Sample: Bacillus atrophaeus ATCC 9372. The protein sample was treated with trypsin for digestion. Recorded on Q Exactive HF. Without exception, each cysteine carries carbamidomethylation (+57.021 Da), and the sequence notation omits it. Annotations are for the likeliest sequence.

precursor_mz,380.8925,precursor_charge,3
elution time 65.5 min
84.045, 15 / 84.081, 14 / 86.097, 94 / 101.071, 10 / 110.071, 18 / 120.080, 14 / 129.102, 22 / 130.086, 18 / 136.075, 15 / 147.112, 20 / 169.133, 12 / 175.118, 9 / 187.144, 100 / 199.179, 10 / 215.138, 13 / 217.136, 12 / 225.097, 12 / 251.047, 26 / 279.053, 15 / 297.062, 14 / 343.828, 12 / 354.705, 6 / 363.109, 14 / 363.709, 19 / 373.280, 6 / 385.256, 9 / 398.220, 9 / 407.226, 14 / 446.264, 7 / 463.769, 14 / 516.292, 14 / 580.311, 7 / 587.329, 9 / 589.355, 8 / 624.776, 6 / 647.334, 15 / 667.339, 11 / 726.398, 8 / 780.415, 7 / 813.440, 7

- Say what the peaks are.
  147.11: y1 +K
373.28: y3 +LL
187.14: y3^2
589.36: y5 +TD
363.71: y6^2 +H
813.44: y7 +S
407.23: y7^2
463.77: y8^2 +L
215.14: b2 +TL
129.10: y1-H2O
130.09: y1-NH3
354.71: y6-H2O^2
398.22: y7-H2O^2
225.10: int. SH
84.08: Imm-K-NH3
86.10: Imm-L/I
110.07: Imm-H

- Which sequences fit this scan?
  TLLSHTDLLK [confident]

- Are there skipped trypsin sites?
  Count: 0.

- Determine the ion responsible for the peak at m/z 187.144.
  It is y3^2 at m/z 187.144: the last 3 residues (LLK), charge 2+.

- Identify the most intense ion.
  The ion y3^2 gives the peak at m/z 187.144; it corresponds to the last 3 residues (LLK), charge 2+.

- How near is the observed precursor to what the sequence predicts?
  m/z (calc) = 380.8923; error = +0.6 ppm.